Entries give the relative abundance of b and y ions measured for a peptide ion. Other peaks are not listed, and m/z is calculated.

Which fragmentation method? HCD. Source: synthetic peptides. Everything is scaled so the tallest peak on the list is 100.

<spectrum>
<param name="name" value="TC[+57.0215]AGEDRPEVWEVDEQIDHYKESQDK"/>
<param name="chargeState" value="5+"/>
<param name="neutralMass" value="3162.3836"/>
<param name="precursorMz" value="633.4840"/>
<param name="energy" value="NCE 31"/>
<m_z>147.113 262.086 262.140 333.123 345.502 390.144 390.198 421.539 449.219 477.230 507.239 508.709 517.749 545.581 558.243 575.262 578.604 606.273 631.804 651.283 695.833 715.804 734.368 756.327 760.355 790.315 817.868 822.852 867.402 897.431 925.423 931.924 944.430 1016.410 1024.963 1034.490 1115.479 1149.517 1262.601 1301.558 1430.600</m_z>
<int>14 54 13 15 2 2 4 2 5 16 5 24 20 7 40 22 6 15 36 32 27 37 14 7 43 4 100 5 40 13 3 13 5 10 3 10 28 10 4 7 3</int>
<ion>"y1+" "b2+" "y2+" "b3+" "y8+++" "b4+" "y3+" "y10+++" "y7++" "y4+" "y12+++" "b9++" "y8++" "y13+++" "b10++" "y9++" "y14+++" "y5+" "y10++" "b11++" "y11++" "b12++" "y6+" "b19+++" "y12++" "b7+" "y13++" "b14++" "y14++" "y7+" "y22+++" "y15++" "y23+++" "b9+" "y16++" "y8+" "b10+" "y9+" "y10+" "b11+" "b12+"</ion>
</spectrum>

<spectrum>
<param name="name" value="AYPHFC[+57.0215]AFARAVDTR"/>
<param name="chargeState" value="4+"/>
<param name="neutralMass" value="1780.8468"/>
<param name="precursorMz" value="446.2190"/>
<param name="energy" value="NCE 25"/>
<m_z>175.119 276.167 391.194 394.722 468.257 484.238 503.775 516.589 561.299 570.944 583.790 657.325 725.854</m_z>
<int>1 45 1 1 1 25 2 100 1 4 6 31 7</int>
<ion>"y1+" "y2+" "y3+" "y7++" "y8++" "y12+++" "y9++" "y13+++" "y5+" "y14+++" "y10++" "y11++" "y12++"</ion>
</spectrum>

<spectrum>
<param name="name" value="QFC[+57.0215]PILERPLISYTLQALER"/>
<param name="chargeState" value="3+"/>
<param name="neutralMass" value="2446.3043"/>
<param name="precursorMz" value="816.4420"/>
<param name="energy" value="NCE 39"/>
<m_z>175.119 276.134 417.246 436.165 488.283 616.341 729.425 780.449 830.473 844.970 901.512 958.054 993.536 1006.581 1080.568 1086.596 1160.130 1193.652 1403.789</m_z>
<int>37 13 3 8 4 8 12 13 10 9 25 15 8 100 17 46 3 9 39</int>
<ion>"y1+" "b2+" "y3+" "b3+" "y4+" "y5+" "y6+" "y13++" "y7+" "y14++" "y15++" "y16++" "y8+" "y17++" "y9+" "y18++" "y19++" "y10+" "y12+"</ion>
</spectrum>

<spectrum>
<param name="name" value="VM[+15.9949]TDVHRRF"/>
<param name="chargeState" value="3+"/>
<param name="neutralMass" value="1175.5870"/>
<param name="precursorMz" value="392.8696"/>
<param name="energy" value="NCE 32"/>
<m_z>166.086 247.111 308.177 322.187 357.712 415.225 465.749 539.267</m_z>
<int>63 5 6 6 94 18 100 63</int>
<ion>"y1+" "b2+" "y4++" "y2+" "y5++" "y6++" "y7++" "y8++"</ion>
</spectrum>

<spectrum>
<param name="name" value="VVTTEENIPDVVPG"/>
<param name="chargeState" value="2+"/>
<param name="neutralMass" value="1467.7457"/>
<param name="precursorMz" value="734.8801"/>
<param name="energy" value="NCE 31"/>
<m_z>173.092 199.144 272.160 300.192 530.282 583.309 659.325 773.368 886.452 1098.531 1197.600 1296.668</m_z>
<int>100 2 3 1 1 1 3 9 20 2 2 1</int>
<ion>"y2+" "b2+" "y3+" "b3+" "b5+" "y6+" "b6+" "b7+" "b8+" "b10+" "b11+" "b12+"</ion>
</spectrum>

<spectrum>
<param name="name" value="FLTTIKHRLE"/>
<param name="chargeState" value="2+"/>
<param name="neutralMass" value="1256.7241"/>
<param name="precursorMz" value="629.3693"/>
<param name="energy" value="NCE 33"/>
<m_z>148.060 261.160 362.207 398.245 417.246 448.769 499.293 499.301 554.305 555.835 555.843 682.399 795.484 896.531 997.579 997.594</m_z>
<int>100 14 4 4 9 10 31 31 23 14 14 26 13 14 37 37</int>
<ion>"y1+" "b2+" "b3+" "y6++" "y3+" "y7++" "y8++" "b8++" "y4+" "y9++" "b9++" "y5+" "y6+" "y7+" "y8+" "b8+"</ion>
</spectrum>

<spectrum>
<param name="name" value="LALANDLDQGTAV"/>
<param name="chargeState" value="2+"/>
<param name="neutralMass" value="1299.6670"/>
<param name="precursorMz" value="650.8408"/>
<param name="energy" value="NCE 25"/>
<m_z>118.086 185.128 189.123 290.171 298.213 347.193 369.250 475.251 483.293 590.278 598.320 703.362 711.404 826.430 954.489 1003.469 1011.511 1112.558 1183.595</m_z>
<int>29 45 100 7 38 8 22 12 16 13 24 3 22 34 23 7 25 24 10</int>
<ion>"y1+" "b2+" "y2+" "y3+" "b3+" "y4+" "b4+" "y5+" "b5+" "y6+" "b6+" "y7+" "b7+" "b8+" "b9+" "y10+" "b10+" "b11+" "b12+"</ion>
</spectrum>

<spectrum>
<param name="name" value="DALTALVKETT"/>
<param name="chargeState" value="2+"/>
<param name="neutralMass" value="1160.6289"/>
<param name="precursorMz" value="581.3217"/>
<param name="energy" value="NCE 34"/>
<m_z>120.066 187.071 221.113 300.155 345.705 350.156 381.224 401.203 431.748 472.240 478.251 521.793 577.319 585.324 684.393 690.403 761.440 862.488 941.530 975.572 1042.578</m_z>
<int>72 84 26 51 2 7 1 34 2 26 100 2 55 19 10 37 46 41 13 5 5</int>
<ion>"y1+" "b2+" "y2+" "b3+" "y6++" "y3+" "y7++" "b4+" "y8++" "b5+" "y4+" "b10++" "y5+" "b6+" "b7+" "y6+" "y7+" "y8+" "b9+" "y9+" "b10+"</ion>
</spectrum>

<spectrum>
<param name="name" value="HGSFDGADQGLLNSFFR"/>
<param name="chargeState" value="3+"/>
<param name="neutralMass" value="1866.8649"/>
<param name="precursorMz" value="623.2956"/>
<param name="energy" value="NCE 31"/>
<m_z>175.119 195.088 322.187 336.640 394.154 429.188 458.183 469.256 486.694 544.215 556.288 601.237 670.331 672.274 783.415 787.301 896.499 915.359 953.520 972.381 1081.579 1085.465</m_z>
<int>13 5 12 11 10 6 8 11 38 15 29 24 100 40 99 26 18 10 48 61 7 26</int>
<ion>"y1+" "b2+" "y2+" "b7++" "b8++" "b4+" "b9++" "y3+" "b10++" "b5+" "y4+" "b6+" "y5+" "b7+" "y6+" "b8+" "y7+" "b9+" "y8+" "b10+" "y9+" "b11+"</ion>
</spectrum>

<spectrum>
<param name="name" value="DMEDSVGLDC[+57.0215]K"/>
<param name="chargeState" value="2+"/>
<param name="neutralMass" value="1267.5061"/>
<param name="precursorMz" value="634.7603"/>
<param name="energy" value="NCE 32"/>
<m_z>147.113 247.075 307.143 376.117 422.170 491.144 535.254 578.176 592.276 691.344 734.266 778.376 893.403 1022.446</m_z>
<int>11 49 87 16 43 6 13 5 100 25 1 35 44 38</int>
<ion>"y1+" "b2+" "y2+" "b3+" "y3+" "b4+" "y4+" "b5+" "y5+" "y6+" "b7+" "y7+" "y8+" "y9+"</ion>
</spectrum>